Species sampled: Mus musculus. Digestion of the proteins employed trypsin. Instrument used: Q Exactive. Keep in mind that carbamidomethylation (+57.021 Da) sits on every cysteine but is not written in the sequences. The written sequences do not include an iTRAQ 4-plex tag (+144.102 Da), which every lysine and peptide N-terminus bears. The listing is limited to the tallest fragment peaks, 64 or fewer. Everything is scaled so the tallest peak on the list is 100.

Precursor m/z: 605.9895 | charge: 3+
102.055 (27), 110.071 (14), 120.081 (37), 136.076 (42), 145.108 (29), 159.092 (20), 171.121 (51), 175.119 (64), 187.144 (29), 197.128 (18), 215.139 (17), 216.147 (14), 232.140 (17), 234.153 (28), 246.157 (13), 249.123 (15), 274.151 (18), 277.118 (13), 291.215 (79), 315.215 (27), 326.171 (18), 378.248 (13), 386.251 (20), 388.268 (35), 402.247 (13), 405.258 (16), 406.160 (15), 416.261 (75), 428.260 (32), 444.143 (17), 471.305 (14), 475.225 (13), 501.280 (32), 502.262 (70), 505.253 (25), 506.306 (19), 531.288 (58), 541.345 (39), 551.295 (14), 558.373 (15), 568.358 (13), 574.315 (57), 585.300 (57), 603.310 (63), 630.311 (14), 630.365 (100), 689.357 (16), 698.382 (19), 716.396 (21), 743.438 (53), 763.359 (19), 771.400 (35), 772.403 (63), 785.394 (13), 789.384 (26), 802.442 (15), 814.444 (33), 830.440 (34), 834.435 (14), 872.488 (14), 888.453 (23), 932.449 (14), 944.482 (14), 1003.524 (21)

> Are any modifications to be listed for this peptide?
The answer is no.

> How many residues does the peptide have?
14 residues.

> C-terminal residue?
Arginine, i.e. R.

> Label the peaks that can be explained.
{"630.37": "y_5", "416.26": "y_3", "502.26": "b_3", "175.12": "y_1", "603.31": "b_4", "531.29": "y_4", "585.30": "b_4-H2O", "743.44": "y_6", "830.44": "b_6", "145.11": "cleaved tag", "102.06": "E immonium", "716.40": "b_5", "698.38": "b_5-H2O", "274.15": "b_1", "802.44": "a_6", "872.49": "y_7", "944.48": "b_7", "246.16": "a_1"}

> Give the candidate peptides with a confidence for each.
ELDTLNNEIVDLQR
Reliability: firm, 99%

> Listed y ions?
y1, y3, y4, y5, y6 and y7.